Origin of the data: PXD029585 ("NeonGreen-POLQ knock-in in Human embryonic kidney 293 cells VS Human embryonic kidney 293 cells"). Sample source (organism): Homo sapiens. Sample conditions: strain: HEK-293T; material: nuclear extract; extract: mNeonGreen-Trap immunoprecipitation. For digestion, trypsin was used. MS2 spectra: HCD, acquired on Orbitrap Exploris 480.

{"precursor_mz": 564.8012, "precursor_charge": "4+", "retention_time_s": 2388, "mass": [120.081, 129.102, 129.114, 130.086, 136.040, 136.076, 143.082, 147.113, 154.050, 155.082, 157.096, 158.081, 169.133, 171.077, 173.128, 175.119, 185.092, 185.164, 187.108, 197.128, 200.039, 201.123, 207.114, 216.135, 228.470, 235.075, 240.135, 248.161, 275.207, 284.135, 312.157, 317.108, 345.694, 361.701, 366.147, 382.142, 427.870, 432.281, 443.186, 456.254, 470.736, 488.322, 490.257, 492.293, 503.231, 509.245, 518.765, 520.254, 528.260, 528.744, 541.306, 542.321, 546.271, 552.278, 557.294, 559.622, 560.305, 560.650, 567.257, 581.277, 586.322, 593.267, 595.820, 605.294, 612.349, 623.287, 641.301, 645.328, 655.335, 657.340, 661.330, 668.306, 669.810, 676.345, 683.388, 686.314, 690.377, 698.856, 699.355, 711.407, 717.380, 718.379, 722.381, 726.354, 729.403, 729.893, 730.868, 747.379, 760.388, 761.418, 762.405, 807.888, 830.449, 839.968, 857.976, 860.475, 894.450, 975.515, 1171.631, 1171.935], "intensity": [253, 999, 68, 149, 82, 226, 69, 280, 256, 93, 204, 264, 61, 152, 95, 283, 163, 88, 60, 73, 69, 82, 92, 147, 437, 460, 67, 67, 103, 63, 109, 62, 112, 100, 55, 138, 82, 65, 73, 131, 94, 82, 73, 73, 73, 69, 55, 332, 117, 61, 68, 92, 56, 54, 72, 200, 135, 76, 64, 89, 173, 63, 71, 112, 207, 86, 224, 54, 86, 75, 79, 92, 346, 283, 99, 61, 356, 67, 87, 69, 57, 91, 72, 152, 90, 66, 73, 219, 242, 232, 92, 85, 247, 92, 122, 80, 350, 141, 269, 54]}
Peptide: SPSNGVGSLASKPVDVASDNVKK
Assignment confidence: confident, 99%
Not ruled out: none
Precursor mass error: -0.0 ppm | Explained intensity: 31% | Protein: Trimeric intracellular cation channel type B (TMEM38B, Q9NVV0) | Residues: 262-284 | Species: Homo sapiens | Precursor neutral mass: 2255.176 Da | Order not shown by the fragments: S1-P2, S3-G5, G7-S8, A10-K12, P13-V14, S18-D19, N20-V21
Marked peaks:
129.102 y1-18
130.086 y1-17
147.113 y1
157.096 a2
185.092 b2
275.207 y2
312.157 internal PVD
317.108 internal SDN
345.694 y6(2+)
443.186 b5
488.322 y4
560.305 precursor-18(4+)
581.277 b7-18
586.322 y11(2+)
668.306 b8-18
686.314 b8
690.377 y6
698.856 b15(2+)
699.355 b15(2+) 13C
729.403 y14(2+)
761.418 y7
857.976 y17(2+)
860.475 y8
975.515 y9
1171.631 y11